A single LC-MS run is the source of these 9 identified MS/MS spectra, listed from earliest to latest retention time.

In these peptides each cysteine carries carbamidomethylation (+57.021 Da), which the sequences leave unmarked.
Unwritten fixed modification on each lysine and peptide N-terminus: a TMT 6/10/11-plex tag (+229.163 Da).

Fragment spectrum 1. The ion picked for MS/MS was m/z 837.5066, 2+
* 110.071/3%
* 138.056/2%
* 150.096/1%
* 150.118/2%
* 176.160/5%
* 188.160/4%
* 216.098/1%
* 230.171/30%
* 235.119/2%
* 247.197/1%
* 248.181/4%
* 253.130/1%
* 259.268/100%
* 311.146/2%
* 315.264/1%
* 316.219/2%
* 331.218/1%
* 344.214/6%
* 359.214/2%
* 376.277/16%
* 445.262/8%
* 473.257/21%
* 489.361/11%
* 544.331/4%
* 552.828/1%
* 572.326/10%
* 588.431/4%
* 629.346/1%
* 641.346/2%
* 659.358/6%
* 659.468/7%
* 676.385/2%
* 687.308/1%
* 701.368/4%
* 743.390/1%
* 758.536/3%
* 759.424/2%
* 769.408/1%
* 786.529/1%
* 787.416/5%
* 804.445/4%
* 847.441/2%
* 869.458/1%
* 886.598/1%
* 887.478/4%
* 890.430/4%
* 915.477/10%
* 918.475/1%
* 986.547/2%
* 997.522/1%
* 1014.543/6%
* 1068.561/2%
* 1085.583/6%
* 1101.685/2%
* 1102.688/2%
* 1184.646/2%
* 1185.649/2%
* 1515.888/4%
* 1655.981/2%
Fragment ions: 376.277 = y1; 489.361 = y2; 588.431 = y3; 659.468 = y4; 758.536 = y5; 886.598 = y6; 1101.685 = y8; 344.214 = b1; 473.257 = b2; 572.326 = b3; 659.358 = b4; 787.416 = b5; 915.477 = b6; 1014.543 = b7; 1085.583 = b8; 1184.646 = b9; 641.346 = b4-18; 769.408 = b5-18; 997.522 = b7-17; 1068.561 = b8-17; 316.219 = a1; 445.262 = a2; 544.331 = a3; 759.424 = a5; 887.478 = a6; 986.547 = a7; 230.171 = intact tag; 1102.688 = y8+i; 1185.649 = b9+i
Top hit: NEVSQQVAVLK via the M+1 peak [99%]
Molecular formula: C68[13C]8H131N17[15N]2O22 | Precursor neutral mass: 1672.999 Da (M+1 peak)

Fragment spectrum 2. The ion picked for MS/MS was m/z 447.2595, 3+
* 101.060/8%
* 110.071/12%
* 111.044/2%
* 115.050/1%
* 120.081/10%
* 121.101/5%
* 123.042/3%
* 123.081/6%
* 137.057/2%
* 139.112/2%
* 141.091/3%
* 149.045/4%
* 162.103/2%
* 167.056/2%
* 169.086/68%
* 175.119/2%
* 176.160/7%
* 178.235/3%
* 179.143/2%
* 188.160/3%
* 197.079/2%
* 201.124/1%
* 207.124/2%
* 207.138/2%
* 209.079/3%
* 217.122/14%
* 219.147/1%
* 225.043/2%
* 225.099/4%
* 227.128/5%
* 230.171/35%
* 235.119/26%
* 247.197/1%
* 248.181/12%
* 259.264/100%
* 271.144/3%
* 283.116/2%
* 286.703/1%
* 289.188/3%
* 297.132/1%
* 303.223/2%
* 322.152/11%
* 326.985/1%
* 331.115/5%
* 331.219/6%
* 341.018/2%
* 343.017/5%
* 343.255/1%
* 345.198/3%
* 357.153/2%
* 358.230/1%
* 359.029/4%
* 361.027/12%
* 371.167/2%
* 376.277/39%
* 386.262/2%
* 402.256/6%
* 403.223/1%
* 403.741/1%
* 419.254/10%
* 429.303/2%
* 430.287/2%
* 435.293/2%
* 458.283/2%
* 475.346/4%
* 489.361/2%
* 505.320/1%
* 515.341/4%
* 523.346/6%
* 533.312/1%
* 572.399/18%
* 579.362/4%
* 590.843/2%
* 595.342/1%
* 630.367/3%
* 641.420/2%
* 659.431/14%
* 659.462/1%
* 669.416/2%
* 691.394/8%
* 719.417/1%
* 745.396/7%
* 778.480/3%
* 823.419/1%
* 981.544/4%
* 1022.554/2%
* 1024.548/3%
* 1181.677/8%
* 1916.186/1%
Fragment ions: 376.277 = y1; 523.346 = y2; 331.219 = b1; 402.256 = b2; 515.341 = b3; 630.367 = b4; 745.396 = b5; 691.394 = y4-18; 303.223 = a1; 120.081 = imm(F); 230.171 = intact tag
Top hit: TALDDAFK via the M+1 peak [90%]
Molecular formula: C55[13C]8H101N11[15N]2O18 | Precursor neutral mass: 1338.757 Da (M+1 peak)

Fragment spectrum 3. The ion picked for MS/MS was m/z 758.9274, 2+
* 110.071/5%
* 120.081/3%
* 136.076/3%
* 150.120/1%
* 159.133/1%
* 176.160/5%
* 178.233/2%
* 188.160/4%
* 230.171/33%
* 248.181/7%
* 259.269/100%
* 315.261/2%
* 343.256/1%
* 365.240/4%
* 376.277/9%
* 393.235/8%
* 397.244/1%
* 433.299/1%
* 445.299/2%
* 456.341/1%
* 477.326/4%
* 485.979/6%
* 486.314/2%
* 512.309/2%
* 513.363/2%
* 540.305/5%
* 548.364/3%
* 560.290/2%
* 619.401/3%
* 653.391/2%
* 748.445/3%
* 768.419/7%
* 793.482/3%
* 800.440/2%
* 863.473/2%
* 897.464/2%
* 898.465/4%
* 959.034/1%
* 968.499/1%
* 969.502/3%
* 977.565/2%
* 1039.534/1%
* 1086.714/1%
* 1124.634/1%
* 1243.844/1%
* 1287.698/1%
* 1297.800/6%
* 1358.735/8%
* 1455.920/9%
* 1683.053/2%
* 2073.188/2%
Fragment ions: 376.277 = y1; 477.326 = y2; 548.364 = y3; 619.401 = y4; 748.445 = y5; 863.473 = y6; 393.235 = b1; 540.305 = b2; 653.391 = b3; 768.419 = b4; 897.464 = b5; 968.499 = b6; 1039.534 = b7; 365.240 = a1; 512.309 = a2; 120.081 = imm(F); 136.076 = imm(Y); 230.171 = intact tag; 898.465 = b5+i; 969.502 = b6+i
Top hit: YFLDEAATK via the M+1 peak [99%]
Molecular formula: C65[13C]8H112N12[15N]2O20 | Precursor neutral mass: 1515.840 Da (M+1 peak)

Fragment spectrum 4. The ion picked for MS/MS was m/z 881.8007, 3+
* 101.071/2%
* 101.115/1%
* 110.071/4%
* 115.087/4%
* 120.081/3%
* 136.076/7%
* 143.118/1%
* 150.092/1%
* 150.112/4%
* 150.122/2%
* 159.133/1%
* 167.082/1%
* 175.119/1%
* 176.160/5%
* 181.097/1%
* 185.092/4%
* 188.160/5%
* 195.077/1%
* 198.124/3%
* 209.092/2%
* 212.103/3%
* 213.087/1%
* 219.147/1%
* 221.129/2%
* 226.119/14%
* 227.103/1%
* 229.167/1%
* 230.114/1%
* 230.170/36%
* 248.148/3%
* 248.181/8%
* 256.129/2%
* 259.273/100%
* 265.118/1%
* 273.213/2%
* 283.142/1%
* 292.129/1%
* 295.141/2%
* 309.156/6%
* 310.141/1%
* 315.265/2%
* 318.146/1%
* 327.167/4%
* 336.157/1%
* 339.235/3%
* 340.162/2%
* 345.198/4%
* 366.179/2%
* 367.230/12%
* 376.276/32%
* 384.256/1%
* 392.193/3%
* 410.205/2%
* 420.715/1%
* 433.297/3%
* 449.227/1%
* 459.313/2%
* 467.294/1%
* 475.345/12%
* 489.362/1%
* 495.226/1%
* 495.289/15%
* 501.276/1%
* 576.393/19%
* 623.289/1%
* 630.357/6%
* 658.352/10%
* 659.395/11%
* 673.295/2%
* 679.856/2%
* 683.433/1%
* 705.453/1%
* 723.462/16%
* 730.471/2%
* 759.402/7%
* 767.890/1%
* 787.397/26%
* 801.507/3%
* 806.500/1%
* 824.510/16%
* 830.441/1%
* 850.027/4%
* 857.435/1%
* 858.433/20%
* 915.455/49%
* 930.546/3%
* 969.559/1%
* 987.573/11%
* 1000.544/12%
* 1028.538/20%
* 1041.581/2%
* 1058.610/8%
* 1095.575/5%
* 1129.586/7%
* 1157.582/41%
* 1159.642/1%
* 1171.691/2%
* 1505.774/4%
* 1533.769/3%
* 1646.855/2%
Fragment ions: 376.276 = y1; 475.345 = y2; 576.393 = y3; 723.462 = y4; 824.510 = y5; 987.573 = y6; 1058.610 = y7; 367.230 = b1; 495.289 = b2; 248.148 = b2(2+); 658.352 = b3; 787.397 = b4; 858.433 = b5; 915.455 = b6; 1028.538 = b7; 1157.582 = b8; 705.453 = y4-18; 806.500 = y5-18; 969.559 = y6-18; 1041.581 = y7-17; 1129.586 = y18-18(2+); 420.715 = b5-18(2+); 449.227 = b6-18(2+); 339.235 = a1; 467.294 = a2; 630.357 = a3; 759.402 = a4; 830.441 = a5; 1000.544 = a7; 198.124 = int. PQ-28; 209.092 = int. EP-18; 212.103 = int. QT-18; 226.119 = int. PQ; 227.103 = int. EP; 230.114 = int. QT; 265.118 = int. YT; 292.129 = int. QY; 309.156 = int. PQT-18; 318.146 = int. TAY-18; 327.167 = int. PQT; 336.157 = int. TAY; 101.071 = imm(Q); 110.071 = imm(H); 120.081 = imm(F); 136.076 = imm(Y); 230.170 = intact tag
Top hit: HQYEAGLEPQTTAYTFTVK via the M+1 peak [98%]
Molecular formula: C115[13C]8H186N26[15N]2O36 | Precursor neutral mass: 2642.380 Da (M+1 peak)

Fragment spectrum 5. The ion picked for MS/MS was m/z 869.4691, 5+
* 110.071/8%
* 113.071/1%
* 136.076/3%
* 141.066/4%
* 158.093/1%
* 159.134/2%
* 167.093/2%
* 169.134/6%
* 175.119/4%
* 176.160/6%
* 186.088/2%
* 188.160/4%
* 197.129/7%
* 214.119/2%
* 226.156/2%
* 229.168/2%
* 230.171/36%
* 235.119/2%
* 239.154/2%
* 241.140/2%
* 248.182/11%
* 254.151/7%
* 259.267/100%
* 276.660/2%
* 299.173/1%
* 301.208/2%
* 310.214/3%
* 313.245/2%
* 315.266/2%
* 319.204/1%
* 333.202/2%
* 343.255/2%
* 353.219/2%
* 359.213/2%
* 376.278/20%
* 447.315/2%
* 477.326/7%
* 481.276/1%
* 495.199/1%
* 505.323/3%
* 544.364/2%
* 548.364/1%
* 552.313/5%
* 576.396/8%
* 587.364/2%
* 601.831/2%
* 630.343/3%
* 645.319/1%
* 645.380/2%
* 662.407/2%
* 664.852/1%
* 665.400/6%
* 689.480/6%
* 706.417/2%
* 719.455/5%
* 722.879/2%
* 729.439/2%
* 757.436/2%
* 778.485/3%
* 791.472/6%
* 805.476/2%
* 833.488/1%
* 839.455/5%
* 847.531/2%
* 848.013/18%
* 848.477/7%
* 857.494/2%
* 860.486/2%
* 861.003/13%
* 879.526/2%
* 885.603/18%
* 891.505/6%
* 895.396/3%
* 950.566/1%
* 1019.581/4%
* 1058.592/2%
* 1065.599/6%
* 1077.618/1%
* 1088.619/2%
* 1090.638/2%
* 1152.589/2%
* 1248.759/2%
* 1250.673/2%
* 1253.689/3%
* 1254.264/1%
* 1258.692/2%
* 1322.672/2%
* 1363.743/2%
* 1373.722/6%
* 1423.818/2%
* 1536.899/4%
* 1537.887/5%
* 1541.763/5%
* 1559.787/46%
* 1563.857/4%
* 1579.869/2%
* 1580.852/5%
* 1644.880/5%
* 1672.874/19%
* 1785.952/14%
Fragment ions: 376.278 = y1; 477.326 = y2; 576.396 = y3; 689.480 = y4; 885.603 = y6; 481.276 = b3; 241.140 = b3(2+); 552.313 = b4; 276.660 = b4(2+); 665.400 = b5; 333.202 = b5(2+); 778.485 = b6; 879.526 = b7; 950.566 = b8; 1065.599 = b9; 601.831 = b10(2+); 630.343 = b11(2+); 1373.722 = b12; 722.879 = b13(2+); 1559.787 = b14; 1672.874 = b15; 1785.952 = b16; 1541.763 = b14-18; 1644.880 = a15; 310.214 = int. PVI; 645.319 = int. PHTAHT; 110.071 = imm(H); 230.171 = intact tag
Top hit: GGHAIITADHGNADILITESGEPHTAHTTNPVPVIVTK via the M+1 peak [85%]; GGHAIITADHGNADILITESGEPHTAHTTN[Deamidated]PVPVIVTK [10%]
Molecular formula: C185[13C]8H311N51[15N]2O60 | Precursor neutral mass: 4342.309 Da (M+1 peak)

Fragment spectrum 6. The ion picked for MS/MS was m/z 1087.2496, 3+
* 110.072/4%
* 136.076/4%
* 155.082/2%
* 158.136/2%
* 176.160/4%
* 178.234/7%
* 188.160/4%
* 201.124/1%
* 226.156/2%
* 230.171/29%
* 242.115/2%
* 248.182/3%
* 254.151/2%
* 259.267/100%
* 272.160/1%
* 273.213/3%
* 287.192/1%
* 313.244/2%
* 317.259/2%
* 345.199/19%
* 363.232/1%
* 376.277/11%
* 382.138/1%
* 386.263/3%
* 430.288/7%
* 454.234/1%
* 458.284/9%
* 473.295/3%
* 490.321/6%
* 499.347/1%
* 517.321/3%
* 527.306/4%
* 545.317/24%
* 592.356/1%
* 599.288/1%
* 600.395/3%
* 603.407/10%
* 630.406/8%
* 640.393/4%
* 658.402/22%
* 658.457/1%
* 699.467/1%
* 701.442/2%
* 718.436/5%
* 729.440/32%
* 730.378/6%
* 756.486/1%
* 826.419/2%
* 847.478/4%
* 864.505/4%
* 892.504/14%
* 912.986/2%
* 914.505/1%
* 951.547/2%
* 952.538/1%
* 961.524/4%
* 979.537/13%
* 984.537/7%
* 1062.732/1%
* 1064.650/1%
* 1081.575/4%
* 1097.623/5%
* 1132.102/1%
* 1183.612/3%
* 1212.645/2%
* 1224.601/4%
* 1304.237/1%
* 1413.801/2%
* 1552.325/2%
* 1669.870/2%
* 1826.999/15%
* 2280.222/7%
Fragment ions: 376.277 = y1; 490.321 = y2; 603.407 = y3; 718.436 = y4; 847.478 = y5; 984.537 = y6; 1097.623 = y7; 1212.645 = y8; 1826.999 = y11; 2280.222 = y16; 345.199 = b1; 458.284 = b2; 545.317 = b3; 658.402 = b4; 729.440 = b5; 892.504 = b6; 979.537 = b7; 1081.575 = b16(2+); 473.295 = y2-17; 1132.102 = y16-17(2+); 527.306 = b3-18; 640.393 = b4-18; 961.524 = b7-18; 430.288 = a2; 517.321 = a3; 630.406 = a4; 701.442 = a5; 864.505 = a6; 951.547 = a7; 155.082 = int. PG; 201.124 = int. LS; 242.115 = int. SPG; 254.151 = int. PGV; 272.160 = int. SLA; 382.138 = int. HED; 454.234 = int. PGVAE; 730.378 = int. PCKD; 110.072 = imm(H); 136.076 = imm(Y); 230.171 = intact tag
Top hit: DLSLAYSPGVAEPCKDIHEDINK via the M+1 peak [99%]
Molecular formula: C135[13C]12H235N32[15N]3O45S | Precursor neutral mass: 3258.727 Da (M+1 peak)

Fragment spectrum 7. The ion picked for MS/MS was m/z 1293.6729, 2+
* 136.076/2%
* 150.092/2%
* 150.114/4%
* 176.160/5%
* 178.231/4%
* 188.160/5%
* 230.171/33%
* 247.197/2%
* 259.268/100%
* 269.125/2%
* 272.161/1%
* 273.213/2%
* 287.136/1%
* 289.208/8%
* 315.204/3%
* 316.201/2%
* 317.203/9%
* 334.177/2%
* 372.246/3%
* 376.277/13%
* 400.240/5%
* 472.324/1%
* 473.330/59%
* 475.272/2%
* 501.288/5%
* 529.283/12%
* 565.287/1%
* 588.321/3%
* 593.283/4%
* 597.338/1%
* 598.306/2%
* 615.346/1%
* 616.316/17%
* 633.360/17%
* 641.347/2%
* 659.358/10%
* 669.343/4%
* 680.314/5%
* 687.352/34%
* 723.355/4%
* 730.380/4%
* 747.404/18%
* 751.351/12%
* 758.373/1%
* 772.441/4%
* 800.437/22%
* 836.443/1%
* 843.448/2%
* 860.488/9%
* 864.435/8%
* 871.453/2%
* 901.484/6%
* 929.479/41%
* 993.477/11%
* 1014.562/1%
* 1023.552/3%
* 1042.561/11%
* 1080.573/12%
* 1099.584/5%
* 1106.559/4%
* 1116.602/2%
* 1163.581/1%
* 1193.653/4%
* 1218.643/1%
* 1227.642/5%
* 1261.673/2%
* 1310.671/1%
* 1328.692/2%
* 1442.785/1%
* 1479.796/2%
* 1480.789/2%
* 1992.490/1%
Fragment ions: 376.277 = y1; 473.330 = y2; 633.360 = y3; 747.404 = y4; 860.488 = y5; 1023.552 = y6; 1080.573 = y7; 1193.653 = y8; 1479.796 = y11; 317.203 = b1; 593.283 = b3; 680.314 = b4; 751.351 = b5; 864.435 = b6; 993.477 = b7; 1106.559 = b8; 1163.581 = b9; 615.346 = y3-18; 730.380 = y4-17; 400.240 = b2-64; 529.283 = b3-64; 616.316 = b4-64; 687.352 = b5-64; 800.437 = b6-64; 929.479 = b7-64; 1042.561 = b8-64; 1099.584 = b9-64; 1227.642 = b10-64; 1328.692 = b11-64; 289.208 = a1; 565.287 = a3; 723.355 = a5; 836.443 = a6; 269.125 = int. GQT-18; 272.161 = int. SAI; 287.136 = int. GQT; 334.177 = int. LGY; 136.076 = imm(Y); 230.171 = intact tag; 1480.789 = y11+i
Top hit: SM[Oxidation]ESAIEIGQTLGYINCPK via the M+1 peak [99%]
Molecular formula: C106[13C]8H187N25[15N]2O36S2 | Precursor neutral mass: 2585.331 Da (M+1 peak)

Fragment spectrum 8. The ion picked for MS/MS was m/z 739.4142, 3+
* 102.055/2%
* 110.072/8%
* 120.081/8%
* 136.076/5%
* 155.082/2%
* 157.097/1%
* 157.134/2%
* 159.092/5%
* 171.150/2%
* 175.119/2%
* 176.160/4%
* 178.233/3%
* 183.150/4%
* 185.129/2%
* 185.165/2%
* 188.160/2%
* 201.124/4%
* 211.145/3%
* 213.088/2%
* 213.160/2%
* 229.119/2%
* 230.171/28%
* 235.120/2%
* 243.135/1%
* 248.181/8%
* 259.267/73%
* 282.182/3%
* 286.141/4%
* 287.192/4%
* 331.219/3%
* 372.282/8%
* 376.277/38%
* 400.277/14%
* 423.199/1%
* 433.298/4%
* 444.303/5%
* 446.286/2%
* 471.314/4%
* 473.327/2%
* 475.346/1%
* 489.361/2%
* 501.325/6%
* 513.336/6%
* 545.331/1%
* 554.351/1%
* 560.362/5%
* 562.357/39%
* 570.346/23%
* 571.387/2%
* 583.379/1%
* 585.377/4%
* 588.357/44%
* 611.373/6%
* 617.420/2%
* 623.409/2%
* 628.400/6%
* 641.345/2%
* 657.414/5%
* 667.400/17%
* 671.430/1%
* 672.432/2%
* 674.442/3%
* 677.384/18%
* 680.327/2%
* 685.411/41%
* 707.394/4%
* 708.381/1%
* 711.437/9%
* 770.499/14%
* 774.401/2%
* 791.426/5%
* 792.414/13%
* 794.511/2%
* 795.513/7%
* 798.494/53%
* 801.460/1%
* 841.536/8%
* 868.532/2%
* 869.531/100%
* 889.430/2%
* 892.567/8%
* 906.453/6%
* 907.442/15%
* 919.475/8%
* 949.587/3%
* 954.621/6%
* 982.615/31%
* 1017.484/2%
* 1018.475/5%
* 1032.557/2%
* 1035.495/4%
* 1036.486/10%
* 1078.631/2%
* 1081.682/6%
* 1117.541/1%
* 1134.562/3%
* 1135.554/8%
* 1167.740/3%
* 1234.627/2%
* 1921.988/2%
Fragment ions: 376.277 = y1; 562.357 = y2; 677.384 = y3; 792.414 = y4; 907.442 = y5; 1036.486 = y6; 1135.554 = y7; 1234.627 = y8; 331.219 = b1; 444.303 = b2; 501.325 = b3; 588.357 = b4; 685.411 = b5; 798.494 = b6; 869.531 = b7; 982.615 = b8; 1081.682 = b9; 545.331 = y2-17; 774.401 = y4-18; 889.430 = y5-18; 1018.475 = y6-18; 1117.541 = y7-18; 570.346 = b4-18; 667.400 = b5-18; 473.327 = a3; 560.362 = a4; 657.414 = a5; 770.499 = a6; 841.536 = a7; 954.621 = a8; 157.134 = int. IA-28; 183.150 = int. PI-28; 185.129 = int. IA; 185.165 = int. LV-28; 201.124 = int. VE-28; 211.145 = int. PI; 213.160 = int. LV; 229.119 = int. VE; 282.182 = int. PIA; 102.055 = imm(E); 159.092 = imm(W); 230.171 = intact tag
Top hit: TLGSPIALVVEN[Deamidated]N[Deamidated]DWK [85%]; TLGSPIALVVENN[Deamidated]DWK via the M+1 peak [5%]
Molecular formula: C95[13C]8H164N20[15N]2O31 | Error: +3.0 ppm | Precursor neutral mass: 2215.221 Da

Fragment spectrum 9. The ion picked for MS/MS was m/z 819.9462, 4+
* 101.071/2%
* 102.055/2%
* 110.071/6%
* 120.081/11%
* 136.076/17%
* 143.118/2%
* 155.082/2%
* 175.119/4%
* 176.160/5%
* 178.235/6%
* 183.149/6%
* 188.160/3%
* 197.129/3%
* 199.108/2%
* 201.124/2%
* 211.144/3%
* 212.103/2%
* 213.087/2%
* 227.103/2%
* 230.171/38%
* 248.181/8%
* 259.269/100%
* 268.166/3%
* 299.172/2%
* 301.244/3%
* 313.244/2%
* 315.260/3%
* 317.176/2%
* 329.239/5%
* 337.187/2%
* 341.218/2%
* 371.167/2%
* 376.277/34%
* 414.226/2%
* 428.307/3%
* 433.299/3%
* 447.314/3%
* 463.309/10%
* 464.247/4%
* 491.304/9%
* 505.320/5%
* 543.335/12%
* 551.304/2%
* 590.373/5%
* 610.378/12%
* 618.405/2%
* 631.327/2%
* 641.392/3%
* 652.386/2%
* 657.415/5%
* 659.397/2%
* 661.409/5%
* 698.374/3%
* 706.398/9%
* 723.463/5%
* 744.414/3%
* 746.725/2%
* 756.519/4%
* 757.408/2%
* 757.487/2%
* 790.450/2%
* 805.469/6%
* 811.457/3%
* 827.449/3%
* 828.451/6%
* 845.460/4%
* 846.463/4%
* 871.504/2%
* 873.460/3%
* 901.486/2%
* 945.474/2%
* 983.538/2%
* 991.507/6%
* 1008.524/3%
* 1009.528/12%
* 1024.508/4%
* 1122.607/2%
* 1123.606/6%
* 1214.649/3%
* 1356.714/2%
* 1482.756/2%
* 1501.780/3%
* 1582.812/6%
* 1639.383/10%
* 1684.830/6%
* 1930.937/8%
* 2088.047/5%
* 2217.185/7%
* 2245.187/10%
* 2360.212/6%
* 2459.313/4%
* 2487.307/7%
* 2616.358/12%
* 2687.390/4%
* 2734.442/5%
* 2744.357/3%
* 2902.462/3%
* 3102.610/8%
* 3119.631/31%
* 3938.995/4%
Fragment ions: 376.277 = y1; 491.304 = y2; 590.373 = y3; 661.409 = y4; 790.450 = y5; 2734.442 = y20; 329.239 = b1; 428.307 = b2; 543.335 = b3; 706.398 = b4; 805.469 = b5; 2245.187 = b16; 2487.307 = b18; 2616.358 = b19; 2687.390 = b20; 901.486 = y6-18; 301.244 = a1; 2217.185 = a16; 2459.313 = a18; 757.408 = int. FTKE[Cation:Na]; 102.055 = imm(E); 120.081 = imm(F); 136.076 = imm(Y); 230.171 = intact tag
Top hit: VVDYVLGSFTKEEAPEIEEAVDK with a sodium ion in place of a proton (+21.982 Da) (unlocalised) [90%]
Precursor neutral mass: 3275.756 Da

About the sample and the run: The sample was sourced from Bacillus subtilis PY79. Conditions of this sample: strain: PY79; material: mature spores; extract: high pH reversed-phase peptide fraction; fraction: 4. Digestion: trypsin. Instrument | Orbitrap Fusion.